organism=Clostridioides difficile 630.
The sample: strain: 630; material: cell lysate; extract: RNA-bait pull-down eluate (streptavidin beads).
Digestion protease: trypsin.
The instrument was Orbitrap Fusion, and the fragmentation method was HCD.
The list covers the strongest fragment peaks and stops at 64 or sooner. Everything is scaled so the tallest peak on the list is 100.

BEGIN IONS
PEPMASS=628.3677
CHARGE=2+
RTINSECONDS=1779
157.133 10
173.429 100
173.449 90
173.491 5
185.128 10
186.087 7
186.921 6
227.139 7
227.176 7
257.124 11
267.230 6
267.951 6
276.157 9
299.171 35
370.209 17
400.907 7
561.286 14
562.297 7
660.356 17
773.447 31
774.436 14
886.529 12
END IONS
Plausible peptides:
* IANAILVGDIEK (confidence 0.99)
Calculated mass: 1254.7184 Da | Error: +2.0 ppm | Share of listed intensity explained: 39% | Backbone bonds with an ion: 7 of 11 | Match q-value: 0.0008 | Stretches of unproven order: I1-A2, G8-I10, E11-K12
Ion assignments:
157.13 a2
185.13 b2
257.12 internal ANA
276.16 y2
299.17 b3
370.21 b4
561.29 y5
660.36 y6
773.45 y7
886.53 y8